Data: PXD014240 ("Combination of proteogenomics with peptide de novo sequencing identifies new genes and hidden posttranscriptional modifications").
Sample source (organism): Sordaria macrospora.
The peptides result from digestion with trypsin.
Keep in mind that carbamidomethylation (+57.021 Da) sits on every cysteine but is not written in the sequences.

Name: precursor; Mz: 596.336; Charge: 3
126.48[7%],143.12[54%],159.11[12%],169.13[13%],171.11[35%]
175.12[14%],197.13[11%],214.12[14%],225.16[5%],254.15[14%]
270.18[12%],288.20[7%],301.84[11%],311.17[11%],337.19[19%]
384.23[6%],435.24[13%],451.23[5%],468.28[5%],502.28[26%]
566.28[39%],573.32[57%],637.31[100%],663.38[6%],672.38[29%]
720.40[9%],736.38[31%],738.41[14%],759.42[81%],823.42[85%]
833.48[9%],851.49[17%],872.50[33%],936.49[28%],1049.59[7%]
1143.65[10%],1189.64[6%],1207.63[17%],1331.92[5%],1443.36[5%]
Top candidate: GIVNPVGTILSVAMM[+15.9949]LR, probability 98%
Formula: C78H139N21O22S2
Calculated monoisotopic mass: 1785.9845 Da
Backbone bonds with an ion: 12 of 16
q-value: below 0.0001
Neutral mass: 1785.986 Da
Residues whose order the peaks leave open: G1-I2, P5-T8
Matched peaks:
y1 +R: 175.12
y2 +L: 288.20
y3 +M[+15.9949]: 435.24
y4 +M: 566.28
y5 +A: 637.31
y6 +V: 736.38
y7 +S: 823.42
y8 +L: 936.49
y9 +I: 1049.59
y14(2+): 759.42
b2 +GI: 171.11
b3 +V: 270.18
b4 +N: 384.23
b8: 738.41
b9 +I: 851.49
y4-64: 502.28
y5-64: 573.32
y6-64: 672.38
y8-64: 872.50
y11-64: 1143.65
y11-18: 1189.64
b8-18: 720.40
b9-18: 833.48
a2: 143.12
internal-PV-28: 169.13
internal-PV: 197.13
internal-VN: 214.12
internal-PVG: 254.15
internal-VNP: 311.17